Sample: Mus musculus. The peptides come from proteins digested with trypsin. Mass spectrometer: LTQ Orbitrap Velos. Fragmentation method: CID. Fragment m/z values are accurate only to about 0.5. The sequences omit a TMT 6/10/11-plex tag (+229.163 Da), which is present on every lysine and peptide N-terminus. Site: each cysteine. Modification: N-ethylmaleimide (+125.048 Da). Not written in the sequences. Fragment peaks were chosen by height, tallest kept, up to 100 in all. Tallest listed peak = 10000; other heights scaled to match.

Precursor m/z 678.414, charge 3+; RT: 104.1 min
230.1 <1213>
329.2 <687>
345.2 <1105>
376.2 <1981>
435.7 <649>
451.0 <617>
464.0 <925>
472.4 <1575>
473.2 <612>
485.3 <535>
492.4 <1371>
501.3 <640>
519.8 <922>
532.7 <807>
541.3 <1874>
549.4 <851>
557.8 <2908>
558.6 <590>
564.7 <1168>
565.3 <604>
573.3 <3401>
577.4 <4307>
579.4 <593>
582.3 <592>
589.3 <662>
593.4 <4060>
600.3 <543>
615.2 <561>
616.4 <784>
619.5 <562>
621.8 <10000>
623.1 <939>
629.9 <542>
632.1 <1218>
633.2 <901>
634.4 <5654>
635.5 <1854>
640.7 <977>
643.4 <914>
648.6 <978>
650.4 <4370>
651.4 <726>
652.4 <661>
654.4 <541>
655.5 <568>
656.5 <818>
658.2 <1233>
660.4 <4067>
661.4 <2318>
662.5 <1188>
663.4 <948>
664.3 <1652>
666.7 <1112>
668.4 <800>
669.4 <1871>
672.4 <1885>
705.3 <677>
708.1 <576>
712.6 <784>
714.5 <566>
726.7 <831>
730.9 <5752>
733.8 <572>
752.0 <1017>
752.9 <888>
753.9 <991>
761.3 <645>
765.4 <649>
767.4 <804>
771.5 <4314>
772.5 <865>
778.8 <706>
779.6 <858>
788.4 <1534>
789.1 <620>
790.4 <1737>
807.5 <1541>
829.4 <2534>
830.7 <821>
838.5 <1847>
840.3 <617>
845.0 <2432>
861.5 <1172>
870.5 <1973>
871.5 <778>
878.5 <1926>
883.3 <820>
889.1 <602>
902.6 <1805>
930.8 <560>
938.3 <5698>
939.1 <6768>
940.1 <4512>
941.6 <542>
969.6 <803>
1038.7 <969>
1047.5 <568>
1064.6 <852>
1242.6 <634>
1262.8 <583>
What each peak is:
376.2 → y1
807.5 → y5
878.5 → y6
1064.6 → y8
582.3 → y9++
1262.8 → y10
632.1 → y10++
730.9 → y12++
788.4 → y13++
845.0 → y14++
345.2 → b1
573.3 → b3
771.5 → b5
870.5 → b6
969.6 → b7
485.3 → b7++
829.4 → b14++
779.6 → y13-H2O++
654.4 → b4-H2O
519.8 → b8-H2O++
772.5 → b5 isotope
871.5 → b6 isotope
Proposed peptide: DLDVVVVSVAGAFRK - 99%
PTMs: only the fixed ones | Theoretical neutral mass: 2032.2087 Da | Cleavages seen: 9 of 14 | Protein: Atlastin-3 (Atl3, Q91YH5) | Residues: 57-71 | Stretches of unproven order: S8-V9, G11-R14